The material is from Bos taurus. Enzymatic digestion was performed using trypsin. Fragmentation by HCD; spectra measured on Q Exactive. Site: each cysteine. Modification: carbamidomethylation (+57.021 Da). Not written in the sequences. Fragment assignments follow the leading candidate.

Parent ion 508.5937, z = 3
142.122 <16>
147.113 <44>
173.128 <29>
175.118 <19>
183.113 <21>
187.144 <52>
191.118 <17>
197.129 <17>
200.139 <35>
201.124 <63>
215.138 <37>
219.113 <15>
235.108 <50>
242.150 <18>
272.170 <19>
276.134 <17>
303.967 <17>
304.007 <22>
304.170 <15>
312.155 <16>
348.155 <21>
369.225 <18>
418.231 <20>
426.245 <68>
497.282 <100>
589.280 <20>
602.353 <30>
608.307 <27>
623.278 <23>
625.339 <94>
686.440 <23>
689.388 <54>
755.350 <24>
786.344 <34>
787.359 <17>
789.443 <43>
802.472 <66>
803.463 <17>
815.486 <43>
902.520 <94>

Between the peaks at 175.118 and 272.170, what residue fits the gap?
They sit 97.052 apart, and that matches proline (P) (residue mass 97.053).

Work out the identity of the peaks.
175.118 [y1], 191.118 [a2], 219.113 [b2], 272.170 [y2], 348.155 [b3], 369.225 [y3], 426.245 [y4], 497.282 [y5], 608.307 [y6-NH3], 623.278 [b5], 625.339 [y6], 786.344 [b6]

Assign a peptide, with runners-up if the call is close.
FAEFQYLQAGPPR, probability 0.99

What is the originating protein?
Cell cycle and apoptosis regulator 2 (CCAR2, A0AAA9T525), residues 405 to 417.

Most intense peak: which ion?
Identity of m/z 497.282: y5 - the last 5 residues (AGPPR), charge 1+.